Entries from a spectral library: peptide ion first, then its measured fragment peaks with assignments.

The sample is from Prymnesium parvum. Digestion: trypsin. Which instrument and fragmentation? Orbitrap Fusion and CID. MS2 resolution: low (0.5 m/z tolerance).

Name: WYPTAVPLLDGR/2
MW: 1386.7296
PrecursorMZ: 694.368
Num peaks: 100
232.21 27 y2
248.08 25
250.14 37
260.13 127
261.13 22
304.21 25
305.15 111
322.22 359 a2
323.13 60
333.07 51
341.37 20
347.11 25 y3
349.77 21
350.18 265 b2
351.22 58 b2 isotope
369.22 68
460.22 26 y4
468.32 47
509.29 28
510.76 55
519.36 20
519.85 880 y10++
520.36 398
520.85 24
545.82 22
548.24 23 b4
565.26 31
572.62 28
573.47 38 y5
573.87 34
574.38 32
584.23 61
584.64 45
601.31 53
607.56 23
608.03 34
608.44 21
619.21 75 b5
619.64 28
620.21 21
627.32 68
629.21 30
645.49 24
646.12 63
656.38 53
657.71 24
658.80 23
664.99 20
667.54 20
670.42 399 y6
671.36 135 y6 isotope
672.55 35
673.41 33
674.35 20
676.89 251
677.42 41
678.24 22
678.89 42
682.60 20
683.39 33
685.26 111 parent-H2O++
685.76 259
686.34 70
688.34 33
700.35 21 b6-H2O
700.74 22
701.05 24
701.44 38
715.31 19
718.42 218 b6
719.43 78 b6 isotope
734.40 23
762.39 83
763.32 21
769.46 142 y7
770.41 41 y7 isotope
807.53 20
818.39 60
821.37 34
822.36 27
823.31 30
832.33 24
839.42 28
840.49 73 y8
841.42 50 y8 isotope
866.98 22
911.05 26
911.47 66
911.98 31
926.52 29
934.55 25
935.48 49
936.56 46
941.49 53 y9
954.42 35
967.98 21
1038.20 37
1038.64 999 y10
1039.64 431 y10 isotope
1156.56 33 b10
Confidence: near certain

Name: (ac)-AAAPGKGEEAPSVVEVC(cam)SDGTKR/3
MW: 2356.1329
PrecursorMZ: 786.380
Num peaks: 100
227.93 39
256.13 59 b3
283.16 159
299.19 110
318.03 60
321.11 43
375.14 65
383.20 53
411.33 42
412.23 223 y7++
426.25 37
461.21 141 y4
461.75 41
488.41 43
512.23 83
525.05 30
526.28 56
545.85 51
575.65 40
576.20 67
590.68 63
591.33 35
595.24 130 b7
595.88 28
598.28 64
611.31 51
612.47 88
617.18 28
620.75 38
643.45 29
645.28 45
655.74 28
663.34 129 y6
664.70 70
665.33 56
668.65 29
669.30 297 y12++ or y19+++
669.72 76
670.39 32
672.62 36
685.45 33
695.28 35
701.14 52
701.58 767 y20+++
714.25 27
715.05 28
717.39 150 y13++
717.96 36
724.38 37 b8
724.97 54
725.50 39
732.24 40
736.48 43
740.20 52
742.38 192
744.44 34
745.38 30
748.71 67
750.43 93
751.40 42
752.80 49
753.12 49
753.68 38
758.37 42
768.43 224
768.88 70
769.40 136
770.41 42
777.42 235
805.46 40
818.13 34
823.41 342 y7
824.06 42
824.56 39
835.39 73 b9-H2O
853.43 135 b9
881.84 31
906.43 38 b10-H2O
910.51 440 y17++
922.47 213 y8
923.46 29 y8 isotope
924.43 86 b10
934.47 42
952.61 86
974.50 29 y18++
1002.97 46 y19++
1051.27 99
1051.68 999 y20++
1052.46 87
1087.15 26 y21++
1090.49 67 b12-H2O
1108.69 39
1150.51 220 y10
1151.63 48 y10 isotope
1180.64 58
1207.52 63 b13
1279.63 46
1329.62 28
1433.64 36 y13
1435.58 37
Confidence: near certain

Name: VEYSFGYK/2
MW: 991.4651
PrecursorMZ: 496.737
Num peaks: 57
155.08 11
171.08 14
183.19 33
191.13 21
201.13 264 a2
202.11 29
219.12 38
220.10 14
229.14 463 b2
229.71 16
230.24 45
260.27 57
261.19 24
263.05 15
290.12 29
310.12 10
367.24 25 y3
375.30 15
376.23 11
381.70 18
382.67 12
392.18 33 b3
411.68 16
414.64 11
447.34 13
464.21 18
464.77 129
465.28 33
479.19 37 b4
485.36 12
487.79 75 parent-H2O++
488.27 78
489.25 19
490.96 13
514.19 15
588.44 20
601.33 81 y5
602.37 22 y5 isotope
621.40 15
702.37 16
703.48 62
704.53 10
732.46 19
733.32 43
734.28 14
763.78 23
764.41 999 y6
765.41 438 y6 isotope
773.50 27
774.49 77
775.37 21
822.45 23
845.54 13
846.26 16
846.75 13
893.46 65 y7
894.44 37 y7 isotope
Confidence: near certain

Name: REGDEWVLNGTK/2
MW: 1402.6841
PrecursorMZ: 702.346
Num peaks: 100
244.18 66
248.22 81 y2
273.93 45
341.93 49
348.22 41
360.16 40
361.30 52
369.32 68
370.17 58
386.10 54
391.22 40
395.20 40
396.83 50
397.28 41
419.24 172 y4
428.19 46
429.19 49
440.30 44
441.24 50 b4-NH3
458.18 345 b4
459.17 48 b4 isotope
461.16 94
471.22 47
474.37 186
497.01 80
512.96 39
515.12 96
532.45 203 y5
536.92 50
538.37 66
551.60 40
565.09 43
579.03 106 b10++
582.30 71
584.16 54
587.24 103 b5
588.21 48 b5 isotope
597.29 85
615.10 40
619.95 63
631.09 75
631.57 67
632.31 59
649.73 61
650.24 68
653.29 110
654.69 87
657.87 54
658.97 48
660.24 56
663.27 64
667.59 59
670.39 53
671.09 51
672.35 87
678.21 42
680.34 91
684.39 387
684.91 153
685.41 124
689.37 43
690.20 46
693.33 661 parent-H2O++
693.86 999
694.40 174
720.61 43
726.36 177
754.43 58
773.38 74 b6
774.57 48 b6 isotope
776.38 50
789.33 40
793.53 40
817.35 58 y7
839.30 55
843.91 45
844.47 138
872.45 327 b7
873.31 70 b7 isotope
874.52 49
908.06 50
918.28 78
946.41 127 y8
946.73 138
947.52 108
957.50 47 a8
961.30 57
985.42 218 b8
986.45 91 b8 isotope
996.52 77
1024.72 94
1082.46 43 b9-NH3
1089.55 50
1099.48 94 b9
1099.86 39
1100.53 60
1156.52 95 b10
1258.53 55
1275.61 57
1344.66 79
Confidence: near certain

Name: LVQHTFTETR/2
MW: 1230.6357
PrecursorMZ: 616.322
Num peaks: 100
185.23 87 a2
195.03 50
212.09 74
213.24 40
215.11 78
226.10 40
243.06 112
244.12 110
252.18 46
258.09 47
276.23 436 y2
277.27 40
293.16 41
294.09 74
298.11 43
300.20 138
311.11 143
314.23 90
317.25 64
331.09 152
331.41 82
341.24 63 b3
343.28 43
347.28 68
359.16 122
371.05 56
399.22 79
409.10 40
418.19 86
426.37 45
433.24 44
443.24 68
446.20 81 y7++
450.24 84 a4
460.16 41 b4-H2O
470.16 91
478.24 158 b4
479.12 50 b4 isotope
487.42 61
489.32 44 y4-NH3
492.67 115
493.00 42
495.74 123
497.20 44
500.31 76
501.26 263
501.74 374
502.29 138
506.22 105 y4
509.31 56
510.18 126 y8++
510.70 104
552.40 48
559.27 225
559.85 71
560.15 47
579.42 104 b5
580.29 40 b5 isotope
580.82 46
588.29 76
589.36 43
589.92 54
591.79 87
598.32 396
598.87 159
599.41 169
600.34 43
604.30 103
607.35 999 parent-H2O++
607.85 741
608.31 182
632.40 47
653.30 82 y5
653.65 52
654.38 57
719.36 50
726.31 46 b6
733.42 42
754.36 224 y6
755.34 109 y6 isotope
758.29 40
790.38 262
806.43 145
815.23 47
883.49 49
886.52 39
891.51 349 y7
892.44 214 y7 isotope
919.56 121
921.42 398
922.40 130
938.61 64 b8-H2O
939.51 50
956.44 124 b8
957.36 52 b8 isotope
988.56 66
990.43 306
1019.42 120 y8
1020.59 209
1021.64 51
Confidence: near certain